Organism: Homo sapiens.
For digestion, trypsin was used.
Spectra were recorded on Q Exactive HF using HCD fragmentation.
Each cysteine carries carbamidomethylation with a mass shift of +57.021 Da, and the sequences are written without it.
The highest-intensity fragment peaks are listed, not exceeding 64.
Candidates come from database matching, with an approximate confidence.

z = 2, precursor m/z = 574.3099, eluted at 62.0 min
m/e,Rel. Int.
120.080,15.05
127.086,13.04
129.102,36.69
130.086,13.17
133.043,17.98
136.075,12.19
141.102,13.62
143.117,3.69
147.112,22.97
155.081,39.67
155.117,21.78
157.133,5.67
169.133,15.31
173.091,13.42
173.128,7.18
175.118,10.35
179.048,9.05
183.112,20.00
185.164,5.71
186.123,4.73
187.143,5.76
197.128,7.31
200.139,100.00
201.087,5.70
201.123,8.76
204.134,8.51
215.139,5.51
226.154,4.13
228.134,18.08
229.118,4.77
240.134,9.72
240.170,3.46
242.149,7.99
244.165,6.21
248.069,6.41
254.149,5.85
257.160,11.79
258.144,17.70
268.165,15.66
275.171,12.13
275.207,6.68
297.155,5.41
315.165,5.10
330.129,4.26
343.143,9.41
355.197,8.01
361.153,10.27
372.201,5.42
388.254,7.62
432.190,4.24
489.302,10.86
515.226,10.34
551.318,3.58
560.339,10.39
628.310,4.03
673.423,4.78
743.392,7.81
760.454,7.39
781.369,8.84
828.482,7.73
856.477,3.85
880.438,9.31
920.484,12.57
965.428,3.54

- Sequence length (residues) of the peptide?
  It contains 10 residues.

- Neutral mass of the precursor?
  1146.605 Da, from (m/z − 1.00728) × 2.

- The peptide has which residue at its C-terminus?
  Lysine, K.

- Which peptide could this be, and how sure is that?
  NICSLATIQK
Confidence in the match: 0.99

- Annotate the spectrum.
  m/z 129.102: y1-H2O
m/z 130.086: y1-NH3
m/z 133.043: imm(C(cam))
m/z 147.112: y1
m/z 200.139: a2
m/z 228.134: b2
m/z 257.160: y2-H2O
m/z 258.144: y2-NH3
m/z 275.171: y2
m/z 343.143: int(ICS-H2O)
m/z 361.153: int(ICS)
m/z 388.254: y3
m/z 432.190: int(CSLA)
m/z 489.302: y4
m/z 560.339: y5
m/z 673.423: y6
m/z 760.454: y7
m/z 920.484: y8

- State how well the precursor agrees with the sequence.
  The deviation from the calculated m/z of 574.3106 is -1.3 ppm.

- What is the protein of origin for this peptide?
  WD repeat domain phosphoinositide-interacting protein 2 (WIPI2, Q9Y4P8), residues 332 to 341.